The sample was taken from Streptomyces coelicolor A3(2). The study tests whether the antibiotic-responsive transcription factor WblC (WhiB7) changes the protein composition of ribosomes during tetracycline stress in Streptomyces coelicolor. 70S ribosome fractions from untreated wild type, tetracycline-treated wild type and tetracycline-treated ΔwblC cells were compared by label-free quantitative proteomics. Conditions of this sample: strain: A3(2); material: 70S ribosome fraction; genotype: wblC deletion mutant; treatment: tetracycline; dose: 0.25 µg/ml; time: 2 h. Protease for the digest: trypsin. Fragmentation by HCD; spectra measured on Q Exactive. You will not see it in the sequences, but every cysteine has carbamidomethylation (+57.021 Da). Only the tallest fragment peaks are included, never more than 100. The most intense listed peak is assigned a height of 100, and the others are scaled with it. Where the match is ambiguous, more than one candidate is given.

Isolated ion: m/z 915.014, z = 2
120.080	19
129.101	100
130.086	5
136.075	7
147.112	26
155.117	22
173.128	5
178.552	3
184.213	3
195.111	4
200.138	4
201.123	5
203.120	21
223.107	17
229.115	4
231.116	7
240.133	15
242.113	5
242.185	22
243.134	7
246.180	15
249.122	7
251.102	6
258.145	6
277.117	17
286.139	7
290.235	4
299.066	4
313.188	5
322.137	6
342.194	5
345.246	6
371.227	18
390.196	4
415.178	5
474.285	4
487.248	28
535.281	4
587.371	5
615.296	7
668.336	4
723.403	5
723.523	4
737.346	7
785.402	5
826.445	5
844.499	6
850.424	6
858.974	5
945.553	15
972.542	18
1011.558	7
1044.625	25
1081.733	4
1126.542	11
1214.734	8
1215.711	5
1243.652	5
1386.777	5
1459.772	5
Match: IKEEDGIVTGTVIEVVK 99%
Elemental formula: C81H141N19O28
Calculated mass: 1828.0193 Da
Intensity explained: 50%
Bond coverage: 11 of 16
Protein's organism: Streptomyces coelicolor
Order not fixed by the main ion series: I1-K2, E4-D5, G6-I7, G10-V12
Ion assignments:
129.101	y(1)-H2O
130.086	y(1)-NH3
147.112	y(1)
240.133	internal VTG-H2O
242.185	b(2)
246.180	y(2)
258.145	internal VTG
286.139	internal DGI
345.246	y(3)
371.227	b(3)
415.178	internal EDGI
474.285	y(4)
587.371	y(5)
615.296	b(5)
785.402	b(7)
844.499	y(8)
945.553	y(9)
1044.625	y(10)
1126.542	b(11)-NH3
1214.734	y(12)